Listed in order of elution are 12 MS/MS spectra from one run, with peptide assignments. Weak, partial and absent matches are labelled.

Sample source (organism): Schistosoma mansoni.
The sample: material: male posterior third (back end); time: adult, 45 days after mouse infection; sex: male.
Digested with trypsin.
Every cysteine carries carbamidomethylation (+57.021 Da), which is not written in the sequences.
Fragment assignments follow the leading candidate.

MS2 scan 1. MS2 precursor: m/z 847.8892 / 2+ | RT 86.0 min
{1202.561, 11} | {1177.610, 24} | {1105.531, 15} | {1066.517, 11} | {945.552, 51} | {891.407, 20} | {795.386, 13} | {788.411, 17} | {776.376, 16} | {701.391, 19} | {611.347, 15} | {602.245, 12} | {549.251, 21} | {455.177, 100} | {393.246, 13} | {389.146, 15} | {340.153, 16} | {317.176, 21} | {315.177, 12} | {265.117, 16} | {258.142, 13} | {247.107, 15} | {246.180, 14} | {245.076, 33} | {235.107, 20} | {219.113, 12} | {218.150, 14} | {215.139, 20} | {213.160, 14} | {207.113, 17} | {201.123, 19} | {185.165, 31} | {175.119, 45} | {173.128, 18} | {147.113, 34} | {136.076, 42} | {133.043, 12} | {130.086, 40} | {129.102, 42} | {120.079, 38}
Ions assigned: 147.113 is y(1); 218.150 is y(2); 549.251 is y(5); 776.376 is y(7); 891.407 is y(8); 1105.531 is y(10); 213.160 is b(2); 129.102 is y(1)-H2O; 130.086 is y(1)-NH3; 201.123 is y(2)-NH3; 185.165 is a(2); 133.043 is immonium C(cam)
Candidate peptides:
- VIGCCTLN(deam)NISEDAK - 0.95
Molecular formula: C68H115N19O27S2

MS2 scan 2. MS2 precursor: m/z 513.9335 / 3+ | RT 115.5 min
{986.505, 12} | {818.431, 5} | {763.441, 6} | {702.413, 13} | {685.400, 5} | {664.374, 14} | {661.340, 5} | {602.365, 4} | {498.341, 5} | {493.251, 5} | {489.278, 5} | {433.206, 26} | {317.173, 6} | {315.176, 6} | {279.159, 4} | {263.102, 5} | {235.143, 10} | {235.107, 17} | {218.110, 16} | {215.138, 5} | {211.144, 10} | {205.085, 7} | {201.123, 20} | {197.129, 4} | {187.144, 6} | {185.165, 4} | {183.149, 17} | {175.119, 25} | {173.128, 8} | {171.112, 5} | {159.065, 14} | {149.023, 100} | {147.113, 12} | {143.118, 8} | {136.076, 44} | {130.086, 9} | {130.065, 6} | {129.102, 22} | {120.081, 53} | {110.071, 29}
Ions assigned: 147.113 is y(1); 197.129 is y(3)++; 171.112 is b(2); 986.505 is b(9); 129.102 is y(1)-H2O; 130.086 is y(1)-NH3; 143.118 is a(2); 120.081 is immonium F
Candidate peptides:
- AVQVVSECICVFK selected as M+1 - 0.35

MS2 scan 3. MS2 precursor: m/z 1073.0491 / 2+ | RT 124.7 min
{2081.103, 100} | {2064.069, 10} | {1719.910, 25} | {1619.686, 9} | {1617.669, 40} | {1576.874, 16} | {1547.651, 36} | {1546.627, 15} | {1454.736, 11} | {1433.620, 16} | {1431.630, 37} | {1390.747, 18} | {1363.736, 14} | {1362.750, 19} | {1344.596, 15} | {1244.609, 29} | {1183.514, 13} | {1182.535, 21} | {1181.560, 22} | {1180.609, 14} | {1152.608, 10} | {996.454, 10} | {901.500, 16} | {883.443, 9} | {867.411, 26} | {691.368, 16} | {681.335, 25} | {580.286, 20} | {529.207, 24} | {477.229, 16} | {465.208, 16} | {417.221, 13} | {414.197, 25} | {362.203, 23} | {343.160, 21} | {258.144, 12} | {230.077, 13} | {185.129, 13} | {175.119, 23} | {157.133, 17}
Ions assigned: 362.203 is y(3); 477.229 is y(4); 691.368 is y(6); 901.500 is y(8); 529.207 is b(5); 883.443 is b(8); 1244.609 is b(11); 1454.736 is b(13); 258.144 is y(2)-NH3; 465.208 is b(5)-CH4SO; 1180.609 is b(11)-CH4SO; 1390.747 is b(13)-CH4SO; 1719.910 is b(16)-CH4SO
Candidate peptides:
- LD(-h2o)GNM(ox)VVRPYTPITLDSQK - 0.35

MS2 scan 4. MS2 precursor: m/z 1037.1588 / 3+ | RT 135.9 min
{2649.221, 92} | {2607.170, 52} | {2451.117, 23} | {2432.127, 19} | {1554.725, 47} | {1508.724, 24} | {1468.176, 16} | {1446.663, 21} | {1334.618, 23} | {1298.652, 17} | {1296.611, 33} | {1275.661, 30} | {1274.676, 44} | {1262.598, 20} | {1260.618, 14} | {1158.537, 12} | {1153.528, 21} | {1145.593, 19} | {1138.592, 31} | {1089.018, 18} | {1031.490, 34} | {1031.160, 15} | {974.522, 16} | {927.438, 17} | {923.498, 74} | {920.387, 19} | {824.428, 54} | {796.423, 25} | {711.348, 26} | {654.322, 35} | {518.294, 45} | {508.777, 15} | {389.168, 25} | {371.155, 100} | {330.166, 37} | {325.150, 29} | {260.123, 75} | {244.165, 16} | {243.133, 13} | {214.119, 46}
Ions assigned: 518.294 is y(4); 508.777 is y(8)++; 1145.593 is y(9); 1508.724 is y(12); 330.166 is b(3); 2432.127 is y(20)-H2O; 2649.221 is y(22)-NH3; 1031.160 is precursor-NH3+++; 1031.490 is precursor-NH3+++ M+1
Candidate peptides:
- SLEISEQEAAQREEAYEENIRDLTER selected as M+1 - 0.20
- SLEISEQEAAQ(deam)REEAYEENIRDLTER - 0.15
- SLEISEQ(deam)EAAQREEAYEENIRDLTER - 0.15

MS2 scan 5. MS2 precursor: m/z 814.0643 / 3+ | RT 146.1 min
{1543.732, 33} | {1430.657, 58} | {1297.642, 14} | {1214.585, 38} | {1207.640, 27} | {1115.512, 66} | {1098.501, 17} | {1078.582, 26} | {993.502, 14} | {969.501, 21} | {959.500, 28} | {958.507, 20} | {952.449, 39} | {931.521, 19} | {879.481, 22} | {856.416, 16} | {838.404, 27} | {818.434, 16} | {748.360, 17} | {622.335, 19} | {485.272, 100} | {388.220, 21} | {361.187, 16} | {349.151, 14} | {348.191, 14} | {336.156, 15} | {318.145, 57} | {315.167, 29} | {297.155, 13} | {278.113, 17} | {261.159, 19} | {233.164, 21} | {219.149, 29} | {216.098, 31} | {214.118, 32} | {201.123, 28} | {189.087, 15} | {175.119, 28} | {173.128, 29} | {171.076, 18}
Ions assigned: 388.220 is y(4); 485.272 is y(5); 622.335 is y(6); 838.404 is y(8); 952.449 is y(9); 1115.512 is y(10); 1214.585 is y(11); 1430.657 is y(13); 1543.732 is y(14); 189.087 is b(2); 336.156 is b(3); 171.076 is b(2)-H2O; 318.145 is b(3)-H2O; 173.128 is int. SL-CO; 201.123 is int. SL; 214.118 is int. VN; 216.098 is int. NT; 233.164 is int. LF-CO; 261.159 is int. LF; 278.113 is int. YN; 297.155 is int. NSL-H2O; 315.167 is int. NSL; 348.191 is int. TFV; 361.187 is int. FVN
Candidate peptides:
- STFVNSLFLSEVYNTDHPGPSK selected as M+1 - 0.90
- STFVN(deam)SLFLSEVYNTDHPGPSK - 0.10
Deamidation and a 13C precursor both add about 1 Da.
Molecular formula: C110H163N27O36 | Protein match: Septin-7.2 (G4VAK1) | Location: 101-122

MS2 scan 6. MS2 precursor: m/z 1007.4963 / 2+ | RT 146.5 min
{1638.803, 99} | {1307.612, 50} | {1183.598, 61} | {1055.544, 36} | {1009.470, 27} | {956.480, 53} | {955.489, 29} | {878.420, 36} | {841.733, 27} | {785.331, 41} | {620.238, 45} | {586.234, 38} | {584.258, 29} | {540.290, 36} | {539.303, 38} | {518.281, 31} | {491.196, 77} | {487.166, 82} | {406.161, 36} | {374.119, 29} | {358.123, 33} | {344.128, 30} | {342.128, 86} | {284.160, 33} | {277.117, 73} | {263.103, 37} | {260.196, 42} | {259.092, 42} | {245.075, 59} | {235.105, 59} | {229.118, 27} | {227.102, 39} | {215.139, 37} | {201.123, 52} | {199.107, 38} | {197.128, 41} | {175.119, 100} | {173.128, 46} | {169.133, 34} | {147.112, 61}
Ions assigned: 175.119 is y(1); 540.290 is y(4); 956.480 is y(8); 1055.544 is y(9); 1638.803 is y(14); 263.103 is b(2); 235.105 is a(2); 342.128 is int. PED; 584.258 is int. PEDIE
Candidate peptides:
- DFLPEDIEVTTVDN(deam)HLR - 0.70

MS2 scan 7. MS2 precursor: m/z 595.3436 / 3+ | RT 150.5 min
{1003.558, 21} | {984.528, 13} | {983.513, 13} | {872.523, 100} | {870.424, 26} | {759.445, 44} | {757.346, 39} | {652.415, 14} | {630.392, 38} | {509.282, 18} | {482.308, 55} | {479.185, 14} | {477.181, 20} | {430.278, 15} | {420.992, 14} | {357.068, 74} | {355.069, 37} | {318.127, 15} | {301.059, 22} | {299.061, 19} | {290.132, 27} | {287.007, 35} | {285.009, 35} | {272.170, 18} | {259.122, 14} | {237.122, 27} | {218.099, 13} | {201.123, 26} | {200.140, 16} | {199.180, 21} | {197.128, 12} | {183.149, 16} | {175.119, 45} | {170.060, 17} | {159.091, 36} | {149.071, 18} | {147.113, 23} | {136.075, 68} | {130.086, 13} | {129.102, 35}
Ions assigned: 175.119 is y(1); 272.170 is y(2); 482.308 is y(4); 652.415 is y(6); 757.346 is b(7); 870.424 is b(8); 983.513 is b(9)
Candidate peptides:
- AGIRDEDLLFAVPIPR selected as M+2 - 0.90
Molecular formula: C81H132N22O23 | Protein match: Asp_protease domain-containing protein (A0A3Q0KGW5) | Location: 34-49

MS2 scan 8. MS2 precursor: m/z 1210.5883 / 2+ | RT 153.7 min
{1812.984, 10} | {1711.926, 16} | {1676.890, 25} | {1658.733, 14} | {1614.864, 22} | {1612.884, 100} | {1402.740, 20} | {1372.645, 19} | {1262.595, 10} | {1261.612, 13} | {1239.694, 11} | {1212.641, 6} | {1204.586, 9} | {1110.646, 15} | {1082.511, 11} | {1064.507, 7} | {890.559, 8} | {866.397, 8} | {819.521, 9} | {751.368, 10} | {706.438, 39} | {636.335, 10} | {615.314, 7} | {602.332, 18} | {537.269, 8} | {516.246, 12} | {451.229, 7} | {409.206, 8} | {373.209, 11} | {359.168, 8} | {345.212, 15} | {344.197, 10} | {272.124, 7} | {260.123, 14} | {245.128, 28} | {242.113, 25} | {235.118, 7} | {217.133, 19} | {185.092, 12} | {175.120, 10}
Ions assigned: 409.206 is y(3); 537.269 is y(4); 636.335 is y(5); 751.368 is y(6); 866.397 is y(7); 1204.586 is y(10); 1261.612 is y(11); 272.124 is b(3); 516.246 is b(5); 615.314 is b(6); 1372.645 is y(12)-NH3
Candidate peptides:
- VGDPFVSDTIQGPQIDN(deam)VQFDK - 0.90
Molecular formula: C107H162N26O38

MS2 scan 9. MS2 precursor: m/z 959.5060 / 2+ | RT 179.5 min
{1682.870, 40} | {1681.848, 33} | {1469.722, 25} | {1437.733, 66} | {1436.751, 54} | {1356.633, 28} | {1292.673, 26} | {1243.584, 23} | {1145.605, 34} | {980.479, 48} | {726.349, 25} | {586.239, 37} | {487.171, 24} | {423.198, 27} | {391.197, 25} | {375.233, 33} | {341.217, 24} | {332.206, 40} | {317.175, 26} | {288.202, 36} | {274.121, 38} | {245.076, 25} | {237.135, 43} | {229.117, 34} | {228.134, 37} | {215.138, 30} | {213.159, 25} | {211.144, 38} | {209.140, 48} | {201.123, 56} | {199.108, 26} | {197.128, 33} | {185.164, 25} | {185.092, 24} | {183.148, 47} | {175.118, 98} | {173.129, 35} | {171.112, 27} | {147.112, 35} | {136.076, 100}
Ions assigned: 175.118 is y(1); 375.233 is y(3); 1145.605 is y(10); 1292.673 is y(11); 1436.751 is y(13); 211.144 is b(2); 183.148 is a(2); 228.134 is int. GIG
Candidate peptides:
- LPTGIGSFSNLVELDISR - 0.75
- HVLVILTDMSSYAEALR - 0.15
The fragments do not clearly separate these candidates.

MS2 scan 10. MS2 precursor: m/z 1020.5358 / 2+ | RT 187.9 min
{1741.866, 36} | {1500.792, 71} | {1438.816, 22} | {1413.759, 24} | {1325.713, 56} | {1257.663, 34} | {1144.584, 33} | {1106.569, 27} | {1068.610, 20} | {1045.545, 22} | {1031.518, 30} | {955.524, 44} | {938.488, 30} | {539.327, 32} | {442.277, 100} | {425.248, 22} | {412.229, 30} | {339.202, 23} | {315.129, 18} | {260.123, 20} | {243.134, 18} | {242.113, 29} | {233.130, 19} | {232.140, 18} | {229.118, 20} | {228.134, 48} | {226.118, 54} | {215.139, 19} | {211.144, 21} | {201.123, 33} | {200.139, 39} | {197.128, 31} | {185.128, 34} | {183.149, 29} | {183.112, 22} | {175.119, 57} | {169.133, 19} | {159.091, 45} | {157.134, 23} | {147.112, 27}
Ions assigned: 175.119 is y(1); 232.140 is y(2); 442.277 is y(4); 955.524 is y(9); 1068.610 is y(10); 1325.713 is y(12); 1438.816 is y(13); 228.134 is b(2); 425.248 is y(4)-NH3; 200.139 is a(2); 159.091 is immonium W
Candidate peptides:
- QVMGWIQ(deam)QLTGQNIPLGR - 0.55
- QVMGWIQQ(deam)LTGQNIPLGR - 0.30
Positional isomers that this scan does not fully resolve.
Protein match: Calponin (A0A3Q0KL35) | Location: 29-46

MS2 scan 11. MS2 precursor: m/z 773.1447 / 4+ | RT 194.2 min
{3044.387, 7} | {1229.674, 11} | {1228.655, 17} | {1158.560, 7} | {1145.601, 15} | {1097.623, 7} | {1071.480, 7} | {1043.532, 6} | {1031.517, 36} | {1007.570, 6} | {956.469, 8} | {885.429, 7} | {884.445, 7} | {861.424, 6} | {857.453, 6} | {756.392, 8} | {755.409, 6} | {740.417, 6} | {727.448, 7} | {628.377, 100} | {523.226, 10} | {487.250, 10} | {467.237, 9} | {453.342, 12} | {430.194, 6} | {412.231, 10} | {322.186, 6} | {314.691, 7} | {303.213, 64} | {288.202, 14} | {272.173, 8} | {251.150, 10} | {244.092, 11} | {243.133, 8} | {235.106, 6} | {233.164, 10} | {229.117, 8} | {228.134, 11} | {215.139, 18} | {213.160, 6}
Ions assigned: 303.213 is y(2); 628.377 is y(5); 314.691 is y(5)++; 727.448 is y(6); 1097.623 is y(9); 1228.655 is y(10); 215.139 is b(2); 213.160 is int. IV; 229.117 is int. DL; 235.106 is int. YA; 251.150 is int. HL; 322.186 is int. AHL; 430.194 is int. NSDL
Candidate peptides:
- ITN(deam)FNSDLADSVVYAHLMEQIVPIDKR - 0.15
- ITNFN(deam)SDLADSVVYAHLMEQIVPIDKR - 0.10
- ITNFNSDLADSVVYAHLMEQ(deam)IVPIDKR - 0.10
Positional isomers that this scan does not fully resolve.

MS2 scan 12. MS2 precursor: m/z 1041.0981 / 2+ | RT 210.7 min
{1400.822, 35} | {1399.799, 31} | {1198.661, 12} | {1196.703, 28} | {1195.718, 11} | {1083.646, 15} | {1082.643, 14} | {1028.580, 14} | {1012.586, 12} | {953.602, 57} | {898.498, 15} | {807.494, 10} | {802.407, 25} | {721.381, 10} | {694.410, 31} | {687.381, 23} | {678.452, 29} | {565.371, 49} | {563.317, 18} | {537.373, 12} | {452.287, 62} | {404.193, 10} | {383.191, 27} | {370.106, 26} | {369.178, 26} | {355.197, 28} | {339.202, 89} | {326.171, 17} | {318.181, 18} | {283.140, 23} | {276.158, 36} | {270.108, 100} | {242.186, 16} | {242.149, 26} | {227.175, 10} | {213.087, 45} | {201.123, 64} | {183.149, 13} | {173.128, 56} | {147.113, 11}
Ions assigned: 276.158 is y(2); 953.602 is y(8); 1082.643 is y(9); 1195.718 is y(10); 1399.799 is y(12); 201.123 is b(2); 339.202 is b(4)-H2O; 721.381 is b(8)-H2O; 173.128 is a(2); 270.108 is int. GPD; 318.181 is int. LGF; 326.171 is int. PDL; 369.178 is int. VGPD; 383.191 is int. GPDL; 452.287 is int. PLQL; 565.371 is int. PLQLL; 678.452 is int. PLQLLL; 1083.646 is y(9) M+1
Candidate peptides:
- SLVGPDLGFIEPLQLLLKE - 0.90
Molecular formula: C98H161N21O28